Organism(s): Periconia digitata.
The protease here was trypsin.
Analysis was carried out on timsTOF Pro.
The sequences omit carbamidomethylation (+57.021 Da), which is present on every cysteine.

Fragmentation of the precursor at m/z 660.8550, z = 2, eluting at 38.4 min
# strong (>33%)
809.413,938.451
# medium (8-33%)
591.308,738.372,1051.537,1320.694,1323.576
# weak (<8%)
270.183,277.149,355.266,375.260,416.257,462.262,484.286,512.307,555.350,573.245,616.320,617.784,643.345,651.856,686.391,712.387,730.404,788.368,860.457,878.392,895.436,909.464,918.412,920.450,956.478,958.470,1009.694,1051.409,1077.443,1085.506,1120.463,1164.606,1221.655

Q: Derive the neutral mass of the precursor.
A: The value is 1319.695 Da, the product of (m/z − 1.00728) and 2.

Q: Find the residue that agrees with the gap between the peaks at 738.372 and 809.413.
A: For a gap of 71.041, the match is alanine (A), with residue mass 71.037.

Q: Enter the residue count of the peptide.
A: 12 residues in total.

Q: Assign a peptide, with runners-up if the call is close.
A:
- VGLIEAFESSLR | 99%

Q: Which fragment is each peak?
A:
m/z 270.183: b3
m/z 462.262: y4
m/z 512.307: b5
m/z 591.308: y5
m/z 651.856: p-18^2+
m/z 730.404: b7
m/z 738.372: y6
m/z 809.413: y7
m/z 920.450: y8-18
m/z 938.451: y8
m/z 1051.537: y9
m/z 1164.606: y10
m/z 1221.655: y11

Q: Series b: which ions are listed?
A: b3, b5 and b7.

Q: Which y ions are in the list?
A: y4, y5, y6, y7, y8, y9, y10 and y11.

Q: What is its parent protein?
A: GRIP domain-containing protein (PDIGIT_LOCUS13170, A0A9W4UTF3), residues 162 to 173.

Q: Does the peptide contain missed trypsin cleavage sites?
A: None were missed.